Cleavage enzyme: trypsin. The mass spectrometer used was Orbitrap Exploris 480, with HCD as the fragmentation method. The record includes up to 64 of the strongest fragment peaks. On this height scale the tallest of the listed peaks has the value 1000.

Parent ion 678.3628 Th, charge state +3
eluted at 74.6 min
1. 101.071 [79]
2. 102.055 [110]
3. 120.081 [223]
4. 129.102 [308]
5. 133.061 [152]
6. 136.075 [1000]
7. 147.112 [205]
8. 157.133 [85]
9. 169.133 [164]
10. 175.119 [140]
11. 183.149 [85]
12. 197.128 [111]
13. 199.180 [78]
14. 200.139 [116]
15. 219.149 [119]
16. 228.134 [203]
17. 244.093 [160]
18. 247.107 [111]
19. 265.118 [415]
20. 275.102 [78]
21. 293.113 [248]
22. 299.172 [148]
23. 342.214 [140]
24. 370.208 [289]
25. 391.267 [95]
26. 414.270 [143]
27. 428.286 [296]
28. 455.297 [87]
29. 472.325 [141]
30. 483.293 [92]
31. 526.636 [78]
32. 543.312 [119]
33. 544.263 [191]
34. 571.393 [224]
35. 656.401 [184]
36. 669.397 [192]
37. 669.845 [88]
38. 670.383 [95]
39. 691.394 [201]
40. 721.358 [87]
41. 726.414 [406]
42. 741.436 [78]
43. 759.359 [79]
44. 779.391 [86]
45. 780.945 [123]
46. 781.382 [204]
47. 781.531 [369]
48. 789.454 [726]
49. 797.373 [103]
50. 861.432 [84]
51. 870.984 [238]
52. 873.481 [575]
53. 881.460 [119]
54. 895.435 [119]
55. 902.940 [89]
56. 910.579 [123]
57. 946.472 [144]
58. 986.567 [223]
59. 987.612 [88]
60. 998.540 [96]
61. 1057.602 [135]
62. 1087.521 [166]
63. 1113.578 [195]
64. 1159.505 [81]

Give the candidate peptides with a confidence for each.
EYYPVNDNKEPIVLIAR - high, 99%

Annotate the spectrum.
[(102.055, "a1"), (136.075, "imm Y"), (175.119, "y1"), (265.118, "a2"), (275.102, "b2-H2O"), (293.113, "b2"), (342.214, "y3-NH3"), (391.267, "y7²⁺"), (455.297, "y4-NH3"), (472.325, "y4"), (526.636, "y14³⁺"), (571.393, "y5"), (691.394, "y12²⁺"), (780.945, "y14-NH3²⁺"), (781.382, "b13²⁺"), (781.531, "y7"), (789.454, "y14²⁺"), (870.984, "y15²⁺"), (910.579, "y8")]
Looks chimeric with: AGVAAIFGPGTPVAK, 2+, precursor 678.39. Ions: y1 147.112, b3 228.134, b4 299.172, b5 370.208, y4 414.270, b6 483.293, y7 669.397, y8 726.414, y9 873.481, y10 986.567, y11 1057.602